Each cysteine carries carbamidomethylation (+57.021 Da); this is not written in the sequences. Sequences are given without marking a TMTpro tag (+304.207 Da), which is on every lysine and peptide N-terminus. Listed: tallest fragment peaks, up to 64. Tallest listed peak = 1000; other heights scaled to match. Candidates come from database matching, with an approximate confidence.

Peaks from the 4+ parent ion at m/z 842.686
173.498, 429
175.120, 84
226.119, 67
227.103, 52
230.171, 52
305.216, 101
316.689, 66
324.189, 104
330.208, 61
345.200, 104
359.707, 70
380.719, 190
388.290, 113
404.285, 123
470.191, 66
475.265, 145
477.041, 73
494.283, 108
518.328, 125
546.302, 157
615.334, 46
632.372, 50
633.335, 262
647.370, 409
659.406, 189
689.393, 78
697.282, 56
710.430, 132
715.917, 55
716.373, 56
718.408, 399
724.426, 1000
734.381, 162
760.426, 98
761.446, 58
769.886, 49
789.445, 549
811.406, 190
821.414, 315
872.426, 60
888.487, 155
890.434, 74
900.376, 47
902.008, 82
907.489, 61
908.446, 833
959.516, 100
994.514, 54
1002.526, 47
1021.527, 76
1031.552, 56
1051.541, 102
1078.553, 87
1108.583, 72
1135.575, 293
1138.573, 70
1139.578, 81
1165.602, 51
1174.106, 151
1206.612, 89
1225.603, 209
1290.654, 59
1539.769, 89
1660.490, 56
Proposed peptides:
1. VNEAAPEKPQEDSGTAGGISSTSASVNR - 99%
Mods: only the fixed ones | Elemental formula: C127[13C]14H233N37[15N]4O53 | Calculated monoisotopic mass: 3366.7149 Da | Bonds covered: 18 of 27 | Source protein: E3 ubiquitin-protein ligase UBR4 (Ubr4, A2AN08) | Protein's organism: Mus musculus | Measured neutral mass: 3366.715 Da | Stretches of unproven order: P6-K8, P9-S13, G14-T15, S25-N27
Explained peaks:
173.498, 429 n/a
175.120, 84 y1
226.119, 67 int. PQ
227.103, 52 int. PE
230.171, 52 n/a
305.216, 101 cleaved tag
316.689, 66 n/a
324.189, 104 n/a
330.208, 61 n/a
345.200, 104 n/a
359.707, 70 n/a
380.719, 190 n/a
388.290, 113 n/a
404.285, 123 b1
470.191, 66 int. PQED
475.265, 145 y4
477.041, 73 n/a
494.283, 108 n/a
518.328, 125 b2
546.302, 157 y5
615.334, 46 n/a
632.372, 50 n/a
633.335, 262 y6
647.370, 409 b3
659.406, 189 int. PEK
689.393, 78 n/a
697.282, 56 n/a
710.430, 132 n/a
715.917, 55 b8-NH3^2
716.373, 56 y7-H2O
718.408, 399 b4
724.426, 1000 b8^2
734.381, 162 y7
760.426, 98 n/a
761.446, 58 a5
769.886, 49 n/a
789.445, 549 b5
811.406, 190 n/a
821.414, 315 y8
872.426, 60 n/a
888.487, 155 n/a
890.434, 74 y9-H2O
900.376, 47 n/a
902.008, 82 n/a
907.489, 61 n/a
908.446, 833 y9
959.516, 100 n/a
994.514, 54 n/a
1002.526, 47 b13^2
1021.527, 76 y10
1031.552, 56 n/a
1051.541, 102 n/a
1078.553, 87 y11
1108.583, 72 b16-NH3^2
1135.575, 293 y12
1138.573, 70 n/a
1139.578, 81 n/a
1165.602, 51 b18-NH3^2
1174.106, 151 b18^2
1206.612, 89 y13
1225.603, 209 n/a
1290.654, 59 n/a
1539.769, 89 n/a
1660.490, 56 n/a
Likely interfering peptide: AAGGAGAQVGGSISSGSSASSVTVTR (3+), giving b5 632.372, b6 689.393, b7 760.426, b8 888.487, y9 907.489, y10 994.514, y11 1051.541, y12 1138.573, y13 1225.603, y17 1539.769

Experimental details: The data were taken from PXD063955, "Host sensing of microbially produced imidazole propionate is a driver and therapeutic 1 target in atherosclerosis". organism=Mus musculus. Peptides were generated by digestion with trypsin. Fragmentation by HCD; spectra measured on Orbitrap Fusion.